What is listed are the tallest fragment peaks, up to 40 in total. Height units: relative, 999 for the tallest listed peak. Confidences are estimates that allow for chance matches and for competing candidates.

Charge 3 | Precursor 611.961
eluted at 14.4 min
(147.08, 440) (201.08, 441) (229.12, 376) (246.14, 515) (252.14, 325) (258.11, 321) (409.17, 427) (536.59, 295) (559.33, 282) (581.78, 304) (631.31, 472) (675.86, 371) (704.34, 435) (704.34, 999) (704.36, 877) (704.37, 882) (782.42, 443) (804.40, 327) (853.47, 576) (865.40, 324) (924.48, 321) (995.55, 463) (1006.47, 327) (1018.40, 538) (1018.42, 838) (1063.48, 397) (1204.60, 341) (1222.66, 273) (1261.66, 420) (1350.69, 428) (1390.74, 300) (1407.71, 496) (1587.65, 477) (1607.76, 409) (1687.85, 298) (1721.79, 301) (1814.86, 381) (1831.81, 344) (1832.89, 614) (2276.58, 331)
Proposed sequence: EPAEGPEEAAAGRSHVVQ [secure, 99%]
Elemental formula: C76H120N24O29
Calculated mass: 1832.8653 Da
Bonds covered: 9 of 17
Residues whose order the peaks leave open: E1-P2, A3-E4, P6-E8, G12-V16
Matched peaks: y1 147.08 | y2 246.14 | y7 782.42 | y8 853.47 | y9 924.48 | y10 995.55 | y13 1350.69 | y13(2+) 675.86 | y14 1407.71 | y14(2+) 704.36 | y16 1607.76 | y16(2+) 804.40 | y16(3+) 536.59 | b17 1687.85 | y2-17 229.12 | b4-18 409.17 | int. AEG 258.11

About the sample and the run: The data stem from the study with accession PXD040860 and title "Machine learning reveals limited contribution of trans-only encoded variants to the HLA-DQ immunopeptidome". organism=Homo sapiens. The sample: run type: fraction series; strain: IHW09043; material: HLA-homozygous B lymphoblastoid cells; medium: RPMI with 15% fetal bovine serum and sodium pyruvate; extract: HLA-DQ-bound peptides (SPVL3 antibody affinity eluate); fraction: RP-HPLC fraction 16. Digestion: none; peptides measured without protease treatment. The instrument used was TripleTOF 5600.